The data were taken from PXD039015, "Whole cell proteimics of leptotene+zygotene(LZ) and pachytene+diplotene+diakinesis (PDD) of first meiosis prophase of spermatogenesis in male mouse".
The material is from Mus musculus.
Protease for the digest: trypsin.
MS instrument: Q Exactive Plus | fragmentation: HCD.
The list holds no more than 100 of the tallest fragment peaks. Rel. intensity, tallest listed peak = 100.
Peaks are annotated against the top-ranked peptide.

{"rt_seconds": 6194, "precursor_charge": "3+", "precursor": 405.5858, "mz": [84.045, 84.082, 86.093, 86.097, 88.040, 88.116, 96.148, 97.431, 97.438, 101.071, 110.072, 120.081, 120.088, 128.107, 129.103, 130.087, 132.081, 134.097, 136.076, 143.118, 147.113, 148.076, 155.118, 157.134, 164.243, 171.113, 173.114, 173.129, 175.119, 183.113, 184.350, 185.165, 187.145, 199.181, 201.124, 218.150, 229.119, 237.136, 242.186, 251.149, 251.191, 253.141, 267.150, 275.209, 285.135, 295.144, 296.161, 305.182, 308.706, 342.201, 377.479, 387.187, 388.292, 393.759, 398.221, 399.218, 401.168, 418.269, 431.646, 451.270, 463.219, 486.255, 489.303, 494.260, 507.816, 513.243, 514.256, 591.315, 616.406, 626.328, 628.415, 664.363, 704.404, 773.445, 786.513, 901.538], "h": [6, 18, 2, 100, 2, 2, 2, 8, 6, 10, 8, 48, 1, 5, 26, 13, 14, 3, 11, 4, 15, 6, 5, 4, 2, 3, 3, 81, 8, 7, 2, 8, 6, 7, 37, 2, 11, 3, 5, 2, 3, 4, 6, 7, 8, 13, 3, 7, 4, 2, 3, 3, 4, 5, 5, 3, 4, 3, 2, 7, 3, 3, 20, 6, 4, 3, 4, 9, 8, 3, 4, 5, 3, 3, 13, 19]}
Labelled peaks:
- 86.097: imm. L/I
- 173.129: a2
- 201.124: b2
- 129.103: y1-18
- 901.538: y8
- 84.082: imm. K-17
- 147.113: y1
- 786.513: y7
- 130.087: y1-17
- 229.119: int. ID
- 616.406: y5
- 183.113: b2-18
- 275.209: y2
- 451.270: y8^2+
- 242.186: int. LK
- 393.759: y7^2+
- 308.706: y5^2+
- 401.168: int. DGLD
- 143.118: int. GL-28
- 507.816: y9^2+
- 388.292: y3
- 486.255: b5
- 251.191: y4^2+
- 171.113: int. GL
- 342.201: int. LDL
- 88.040: imm. D
Likeliest peptide: TVIDGLDLLKK
P(correct): 99%
Alternative assignments: n/a
Chemical formula: C55H99N13O17; Precursor mass error: +6.1 ppm; Backbone bonds with an ion: 9 of 10; From protein: Nonsense-mediated mRNA decay factor SMG5 (Smg5, Q6ZPY2); Protein positions: 888-898; Species: Mus musculus; Measured neutral mass: 1213.736 Da